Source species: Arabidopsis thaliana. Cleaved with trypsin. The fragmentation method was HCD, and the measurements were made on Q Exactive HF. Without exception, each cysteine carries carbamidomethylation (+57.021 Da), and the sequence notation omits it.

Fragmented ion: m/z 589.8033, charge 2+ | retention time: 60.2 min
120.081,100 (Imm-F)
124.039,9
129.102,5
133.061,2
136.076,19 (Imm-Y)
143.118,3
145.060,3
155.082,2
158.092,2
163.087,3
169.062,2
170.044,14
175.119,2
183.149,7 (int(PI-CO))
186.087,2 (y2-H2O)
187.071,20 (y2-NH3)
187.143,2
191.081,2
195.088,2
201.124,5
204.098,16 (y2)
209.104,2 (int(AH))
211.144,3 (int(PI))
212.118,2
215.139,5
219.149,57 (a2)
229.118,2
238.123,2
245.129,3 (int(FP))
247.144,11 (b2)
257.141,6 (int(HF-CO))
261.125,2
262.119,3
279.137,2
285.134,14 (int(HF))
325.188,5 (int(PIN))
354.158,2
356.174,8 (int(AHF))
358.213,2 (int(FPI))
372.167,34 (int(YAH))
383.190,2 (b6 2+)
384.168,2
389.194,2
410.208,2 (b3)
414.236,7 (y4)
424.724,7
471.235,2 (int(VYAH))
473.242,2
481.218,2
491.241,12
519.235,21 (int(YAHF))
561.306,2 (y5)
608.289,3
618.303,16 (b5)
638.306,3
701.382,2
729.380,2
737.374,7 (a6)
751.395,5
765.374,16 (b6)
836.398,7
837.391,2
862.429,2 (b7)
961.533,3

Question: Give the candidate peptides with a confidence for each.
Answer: {"FVYAHFPINA": 0.99}

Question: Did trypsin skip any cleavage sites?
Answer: It has none.

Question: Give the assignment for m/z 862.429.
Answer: For m/z 862.429, the assignment is b7: the first 7 residues (FVYAHFP), charge 1+.